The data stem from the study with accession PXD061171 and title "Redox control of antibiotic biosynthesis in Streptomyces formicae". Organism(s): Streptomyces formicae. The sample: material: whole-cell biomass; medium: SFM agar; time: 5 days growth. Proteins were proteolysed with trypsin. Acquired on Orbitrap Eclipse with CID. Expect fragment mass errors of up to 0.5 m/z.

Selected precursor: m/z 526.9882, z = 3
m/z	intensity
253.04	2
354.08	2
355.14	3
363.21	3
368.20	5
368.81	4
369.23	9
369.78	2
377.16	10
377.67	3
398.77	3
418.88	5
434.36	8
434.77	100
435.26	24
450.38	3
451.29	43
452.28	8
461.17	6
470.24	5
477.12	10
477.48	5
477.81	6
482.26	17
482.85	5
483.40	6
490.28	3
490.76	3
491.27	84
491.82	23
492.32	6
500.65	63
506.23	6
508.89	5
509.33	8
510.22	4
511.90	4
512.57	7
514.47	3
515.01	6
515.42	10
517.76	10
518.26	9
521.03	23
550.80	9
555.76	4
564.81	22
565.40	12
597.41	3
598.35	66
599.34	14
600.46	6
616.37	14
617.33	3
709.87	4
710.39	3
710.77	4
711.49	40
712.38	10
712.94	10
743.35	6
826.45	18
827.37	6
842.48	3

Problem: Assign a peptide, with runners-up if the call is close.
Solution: (tmtpro)-PLTHDLFK(tmtpro)
Confidence in the match: 99%

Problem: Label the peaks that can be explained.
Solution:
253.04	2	unknown
354.08	2	unknown
355.14	3	unknown
363.21	3	unknown
368.20	5	unknown
368.81	4	unknown
369.23	9	unknown
369.78	2	unknown
377.16	10	b4²⁺
377.67	3	unknown
398.77	3	unknown
418.88	5	unknown
434.36	8	unknown
434.77	100	b5²⁺
435.26	24	unknown
450.38	3	unknown
451.29	43	y1
452.28	8	y1 13C
461.17	6	unknown
470.24	5	unknown
477.12	10	unknown
477.48	5	unknown
477.81	6	unknown
482.26	17	y5²⁺ or b6-H2O²⁺
482.85	5	unknown
483.40	6	unknown
490.28	3	unknown
490.76	3	unknown
491.27	84	b6²⁺
491.82	23	unknown
492.32	6	unknown
500.65	63	unknown
506.23	6	unknown
508.89	5	unknown
509.33	8	unknown
510.22	4	unknown
511.90	4	unknown
512.57	7	unknown
514.47	3	unknown
515.01	6	unknown
515.42	10	b2
517.76	10	unknown
518.26	9	unknown
521.03	23	precursor-H2O³⁺
550.80	9	unknown
555.76	4	unknown
564.81	22	b7²⁺
565.40	12	unknown
597.41	3	unknown
598.35	66	y2
599.34	14	y2 13C
600.46	6	unknown
616.37	14	b3
617.33	3	b3 13C
709.87	4	unknown
710.39	3	unknown
710.77	4	unknown
711.49	40	y3
712.38	10	y3 13C
712.94	10	unknown
743.35	6	unknown
826.45	18	y4
827.37	6	y4 13C
842.48	3	unknown

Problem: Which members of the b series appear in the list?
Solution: b2, b3, b4, b5, b6 and b7.

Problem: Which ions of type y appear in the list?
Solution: y1, y2, y3 and y4.